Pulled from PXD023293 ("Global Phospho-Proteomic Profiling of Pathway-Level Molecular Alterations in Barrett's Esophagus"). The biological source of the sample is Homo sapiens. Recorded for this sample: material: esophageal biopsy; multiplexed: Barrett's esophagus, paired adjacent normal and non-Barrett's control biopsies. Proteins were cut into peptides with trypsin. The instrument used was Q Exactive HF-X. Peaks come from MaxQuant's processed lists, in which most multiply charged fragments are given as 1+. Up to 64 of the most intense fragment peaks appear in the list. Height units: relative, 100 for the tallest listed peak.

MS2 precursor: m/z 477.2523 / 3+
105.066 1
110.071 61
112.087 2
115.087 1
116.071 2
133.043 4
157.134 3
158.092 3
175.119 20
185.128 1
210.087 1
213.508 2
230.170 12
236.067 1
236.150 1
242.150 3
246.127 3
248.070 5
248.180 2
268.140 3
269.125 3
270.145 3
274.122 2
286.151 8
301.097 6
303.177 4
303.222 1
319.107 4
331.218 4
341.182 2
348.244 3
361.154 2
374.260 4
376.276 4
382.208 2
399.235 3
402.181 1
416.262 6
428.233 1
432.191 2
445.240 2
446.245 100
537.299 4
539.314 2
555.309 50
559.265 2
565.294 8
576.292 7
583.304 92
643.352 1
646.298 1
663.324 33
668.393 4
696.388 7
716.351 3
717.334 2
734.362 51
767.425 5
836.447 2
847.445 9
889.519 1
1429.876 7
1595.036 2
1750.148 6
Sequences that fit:
1. [+229.1629]-TDHLASC[+57.0215]LQR (99%)
Monoisotopic mass: 1428.7346 Da; Precursor error: +0.3 ppm; Explained intensity: 90%; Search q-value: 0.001
Identified fragments:
105.066 1 ?
110.071 61 immonium H
112.087 2 immonium R-NH3
115.087 1 ?
116.071 2 ?
133.043 4 immonium C(cam)
157.134 3 internal LA-CO
158.092 3 y1-NH3
175.119 20 y1
185.128 1 internal LA
210.087 1 ?
213.508 2 ?
230.170 12 intact tag
236.067 1 ?
236.150 1 ?
242.150 3 internal LQ
246.127 3 internal C[+57.0215]L-CO
248.070 5 internal SC[+57.0215]
248.180 2 ?
268.140 3 ?
269.125 3 ?
270.145 3 ?
274.122 2 internal C[+57.0215]L
286.151 8 y2-NH3
301.097 6 internal ASC[+57.0215]-H2O
303.177 4 y2
303.222 1 a1
319.107 4 internal ASC[+57.0215]
331.218 4 b1
341.182 2 ?
348.244 3 ?
361.154 2 internal SC[+57.0215]L
374.260 4 ?
376.276 4 ?
382.208 2 ?
399.235 3 y3-NH3
402.181 1 internal C[+57.0215]LQ
416.262 6 y3
428.233 1 b2-H2O
432.191 2 internal LASC[+57.0215]
445.240 2 ?
446.245 100 b2
537.299 4 ?
539.314 2 ?
555.309 50 a3
559.265 2 y4-NH3
565.294 8 b3-H2O
576.292 7 y4
583.304 92 b3
643.352 1 ?
646.298 1 y5-NH3
663.324 33 y5
668.393 4 a4
696.388 7 b4
716.351 3 y6-H2O
717.334 2 y6-NH3
734.362 51 y6
767.425 5 b5
836.447 2 b6-H2O
847.445 9 y7
889.519 1 ?
1429.876 7 ?
1595.036 2 ?
1750.148 6 ?